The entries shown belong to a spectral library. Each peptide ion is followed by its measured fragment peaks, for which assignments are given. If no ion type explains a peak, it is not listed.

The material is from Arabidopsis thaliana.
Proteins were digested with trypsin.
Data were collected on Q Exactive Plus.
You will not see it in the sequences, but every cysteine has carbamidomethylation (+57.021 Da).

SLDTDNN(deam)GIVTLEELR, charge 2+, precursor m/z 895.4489
173.13 78 a2+
175.12 32 y1+
185.16 26 int. IV-CO
189.09 13 int. DT-CO
199.07 10 int. DT-H2O
201.12 46 b2+
213.16 34 int. IV
215.14 10 int. TL
217.08 38 int. DT
288.20 24 y2+
314.10 12 int. DTD-H2O
316.15 27 b3+
332.11 12 int. DTD
417.20 13 b4+
417.25 24 y3+
446.15 9 int. DTDN
514.21 15 b5-H2O+
532.23 16 b5+
546.29 27 y4+
659.37 32 y5+
760.42 100 y6+
859.49 96 y7+
972.58 35 y8+
1029.60 59 y9+
1144.62 67 y10+
1241.63 9 y11-NH3+
1258.66 47 y11+
1356.67 9 y12-NH3+
1373.70 34 y12+
1474.73 12 y13+
1589.77 13 y14+
Chance of being right: 98%

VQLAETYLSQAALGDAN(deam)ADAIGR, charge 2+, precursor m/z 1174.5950
175.12 10 y1+
185.13 7 int. LA
211.11 8 b2-NH3+
228.13 56 b2+
232.14 37 y2+
242.15 7 int. QL
314.17 8 int. LAE
341.22 29 b3+
345.22 9 y3+
412.26 13 b4+
416.26 50 y4+
442.23 9 int. QLAE
531.29 16 y5+
541.30 9 b5+
602.33 73 y6+
624.34 11 b6-H2O+
642.35 12 b6+
717.35 26 y7+
787.40 31 b7-H2O+
788.39 61 y8+
805.41 18 b7+
903.42 13 y9+
918.50 14 b8+
960.44 83 y10+
987.51 8 b9-H2O+
1073.52 52 y11+
1144.56 65 y12+
1186.61 7 b11-H2O+
1204.62 17 b11+
1215.60 53 y13+
1275.65 8 b12+
1325.64 10 y14-H2O+
1326.63 16 y14-NH3+
1343.65 23 y14+
1412.68 9 y15-H2O+
1430.69 100 y15+
1542.79 19 b15-H2O+
1543.77 52 y16+
1706.84 34 y17+
1807.88 40 y18+
1936.94 17 y19+
2007.97 11 y20+
2121.05 12 y21+
Chance of being right: 99%

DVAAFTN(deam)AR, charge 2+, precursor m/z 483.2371
72.08 33 imm. V
74.06 8 imm. T
88.04 5 a1+
120.08 25 imm. F
158.09 5 y1-NH3+
175.12 18 y1+
187.11 100 a2+
215.10 44 b2+
246.16 78 y2+
286.14 21 b3+
357.17 5 b4+
361.18 16 y3+
462.23 17 y4+
609.30 20 y5+
680.34 16 y6+
751.37 35 y7+
Chance of being right: 99%

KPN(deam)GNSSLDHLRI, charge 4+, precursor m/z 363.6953
110.07 100 imm. H
209.13 15 b2-NH3+
226.15 22 b2+
269.68 26 y4++
270.11 7 int. PN(deam)G
288.20 15 y2+
318.18 12 y5-H2O++
327.19 30 y5++
341.18 8 b3+
383.73 16 y6++
384.15 10 int. PN(deam)GN
398.20 11 b4+
401.29 21 y3+
427.25 22 y7++
538.35 25 y4+
653.37 34 y5+
Chance of being right: 95%

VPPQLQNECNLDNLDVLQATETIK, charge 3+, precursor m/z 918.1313
197.13 20 b2+
200.14 15 int. NL-CO
226.12 9 int. PQ
228.13 18 int. NL
230.08 10 int. DN
242.15 12 int. QL
260.20 10 y2+
343.16 21 int. NLD
361.24 17 y3+
422.24 19 b4+
458.19 11 int. DNLD
490.29 18 y4+
535.32 27 b5+
564.31 32 int. PPQLQ
591.34 29 y5+
663.38 70 b6+
773.41 22 y7-NH3+
777.43 30 b7+
790.43 65 y7+
903.52 100 y8+
906.47 43 b8+
1002.58 39 y9+
1117.61 95 y10+
1163.53 11 b10-NH3+
1180.54 41 b10+
1293.63 27 b11+
1344.73 20 y12+
1408.66 19 b12+
1459.77 22 y13+
1522.69 11 b13+
Chance of being right: 95%
Alternative assignments: PVPQLQNECNLDNLDVLQATETIK: 5%

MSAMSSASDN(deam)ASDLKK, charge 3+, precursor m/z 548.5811
129.10 100 y1-H2O+
130.09 16 y1-NH3+
147.11 33 y1+
191.09 50 a2+
201.07 22 b2-H2O+
219.08 35 b2+
272.11 44 b3-H2O+
275.21 14 y2+
290.12 33 b3+
388.29 18 y3+
590.35 28 y5+
612.30 18 y12++
661.39 38 y6+
677.81 15 y13++
758.41 13 y7-H2O+
776.42 41 y7+
891.44 30 y8+
978.48 40 y9+
1049.52 17 y10+
1136.56 22 y11+
1223.58 26 y12+
Chance of being right: 99%